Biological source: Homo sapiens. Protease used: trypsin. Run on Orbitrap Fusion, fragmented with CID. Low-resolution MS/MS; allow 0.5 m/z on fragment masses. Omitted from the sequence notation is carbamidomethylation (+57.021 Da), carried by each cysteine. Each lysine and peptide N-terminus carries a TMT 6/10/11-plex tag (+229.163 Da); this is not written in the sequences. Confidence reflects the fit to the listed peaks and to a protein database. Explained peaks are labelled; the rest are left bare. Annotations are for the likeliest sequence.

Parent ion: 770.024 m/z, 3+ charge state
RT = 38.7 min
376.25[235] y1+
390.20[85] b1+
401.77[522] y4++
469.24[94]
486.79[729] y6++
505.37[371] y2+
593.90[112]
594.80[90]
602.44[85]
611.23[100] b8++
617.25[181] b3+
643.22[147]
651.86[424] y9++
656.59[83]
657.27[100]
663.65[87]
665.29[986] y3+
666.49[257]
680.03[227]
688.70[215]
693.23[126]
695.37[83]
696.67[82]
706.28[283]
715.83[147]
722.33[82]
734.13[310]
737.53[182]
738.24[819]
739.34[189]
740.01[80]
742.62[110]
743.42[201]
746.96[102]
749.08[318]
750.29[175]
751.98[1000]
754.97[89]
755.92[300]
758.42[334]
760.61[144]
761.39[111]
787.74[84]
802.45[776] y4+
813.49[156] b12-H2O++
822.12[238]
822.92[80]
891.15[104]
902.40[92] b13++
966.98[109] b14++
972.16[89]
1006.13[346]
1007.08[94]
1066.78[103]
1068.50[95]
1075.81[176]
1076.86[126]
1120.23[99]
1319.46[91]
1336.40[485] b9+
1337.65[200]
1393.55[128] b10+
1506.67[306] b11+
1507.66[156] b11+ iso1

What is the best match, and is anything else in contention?
CLNCNDNTDGIHCEK
Probability: 0.99
Lower-ranked matches: none close

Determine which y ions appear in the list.
y1, y2, y3, y4, y6 and y9.

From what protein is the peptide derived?
Laminin subunit gamma-2 (LAMC2, Q13753), residues 53 to 67.

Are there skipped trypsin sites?
It has none.